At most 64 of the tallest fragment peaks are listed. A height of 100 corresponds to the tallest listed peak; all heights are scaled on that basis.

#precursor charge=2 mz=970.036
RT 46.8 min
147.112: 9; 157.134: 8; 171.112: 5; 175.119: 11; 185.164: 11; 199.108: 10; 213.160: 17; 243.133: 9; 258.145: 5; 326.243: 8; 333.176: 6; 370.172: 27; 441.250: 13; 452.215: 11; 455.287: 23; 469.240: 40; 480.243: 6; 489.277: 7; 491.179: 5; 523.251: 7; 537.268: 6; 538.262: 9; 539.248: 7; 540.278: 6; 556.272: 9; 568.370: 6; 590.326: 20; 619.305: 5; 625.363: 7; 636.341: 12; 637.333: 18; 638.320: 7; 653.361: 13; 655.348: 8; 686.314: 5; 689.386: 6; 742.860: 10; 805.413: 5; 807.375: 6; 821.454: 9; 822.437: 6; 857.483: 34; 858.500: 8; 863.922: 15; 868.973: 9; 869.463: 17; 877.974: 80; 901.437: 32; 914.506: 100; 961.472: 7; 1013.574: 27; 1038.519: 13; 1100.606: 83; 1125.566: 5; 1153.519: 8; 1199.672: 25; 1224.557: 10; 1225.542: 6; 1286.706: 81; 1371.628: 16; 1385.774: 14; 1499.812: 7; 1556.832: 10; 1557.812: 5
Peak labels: a2 157.13, internal AV 171.11, y1 175.12, internal PT 199.11, internal PTGN 370.17, internal PTGNV 469.24, y4 489.28, b6-NH3 537.27, internal PTGNVS 556.27, y5 590.33, a7 625.36, b7-NH3 636.34, b7 653.36, b9-H2O 821.45, b9-NH3 822.44, y8 857.48, y18-H2O++ 868.97, y18-NH3++ 869.46, y18++ 877.97, y9 914.51, y10 1013.57, y11 1100.61, y12 1199.67, y13 1286.71, y14 1385.77, y15 1499.81, y16 1556.83
ID: ALPTGNVSVSVGPAVTSQVR 0.99
Bonds covered: 13 of 19
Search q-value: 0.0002
Protein: Cytochrome b-c1 complex subunit Rieske, mitochondrial (PSYICH_LOCUS13911, A0A9P0DAI0)

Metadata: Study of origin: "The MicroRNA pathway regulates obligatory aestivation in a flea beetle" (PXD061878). The biological material was derived from Psylliodes chrysocephalus. Sample conditions: material: whole body, adult females (pool of 4). The peptides come from proteins digested with trypsin. Instrument: Q Exactive; fragmentation: HCD.